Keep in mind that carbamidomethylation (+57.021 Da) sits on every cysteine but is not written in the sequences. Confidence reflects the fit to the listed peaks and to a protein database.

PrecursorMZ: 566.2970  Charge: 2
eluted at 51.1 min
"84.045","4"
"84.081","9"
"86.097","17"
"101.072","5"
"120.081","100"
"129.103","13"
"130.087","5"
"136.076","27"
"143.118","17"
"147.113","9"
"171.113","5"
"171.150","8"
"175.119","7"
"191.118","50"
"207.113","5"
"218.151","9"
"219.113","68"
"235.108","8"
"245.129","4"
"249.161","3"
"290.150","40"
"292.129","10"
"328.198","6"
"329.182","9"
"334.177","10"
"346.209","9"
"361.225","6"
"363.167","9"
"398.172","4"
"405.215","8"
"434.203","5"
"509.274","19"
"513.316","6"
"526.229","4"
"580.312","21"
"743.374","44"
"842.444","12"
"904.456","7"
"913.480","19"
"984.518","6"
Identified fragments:
y_1 +K: 147.113
y_2 +A: 218.151
y_3 +Q: 346.209
y_4 +Y: 509.274
y_5 +A: 580.312
y_6 +Y: 743.374
y_7 +V: 842.444
y_8 +A: 913.480
y_9 +A: 984.518
b_2 +FA: 219.113
b_3 +A: 290.150
y_1-H2O: 129.103
y_1-NH3: 130.087
y_3-H2O: 328.198
y_3-NH3: 329.182
a_2: 191.118
int AV-CO: 143.118
int AV: 171.113
int YA-CO: 207.113
int YA: 235.108
int YQ: 292.129
int AVY: 334.177
int AYQ: 363.167
int YAY: 398.172
int AAVY: 405.215
int AYQA: 434.203
int YAYQ: 526.229
Q-NH3 immonium: 84.045
K-NH3 immonium: 84.081
Q immonium: 101.072
F immonium: 120.081
Y immonium: 136.076
Peptide: FAAVYAYQAK
Posterior probability: 0.99
Not ruled out: none
Formula: C55H78N12O14
Precursor error: +3.0 ppm
Matched intensity: 91%
Bonds covered: 9 of 9
Protein: Putative tetratricopeptide repeat domain protein (PBR_1916, D8DZ11)
Location: 193-202
Taxon: Segatella baroniae
Precursor neutral mass: 1130.579 Da

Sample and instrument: Taxonomy: Segatella baroniae B14. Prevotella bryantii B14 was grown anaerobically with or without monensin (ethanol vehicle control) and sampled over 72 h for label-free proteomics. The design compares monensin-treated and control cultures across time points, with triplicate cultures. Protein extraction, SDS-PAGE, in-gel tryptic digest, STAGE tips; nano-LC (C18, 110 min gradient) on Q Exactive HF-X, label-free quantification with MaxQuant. Conditions of this sample: strain: B14; material: cells; medium: M2-B. Cleavage enzyme: trypsin. Fragmentation type: HCD.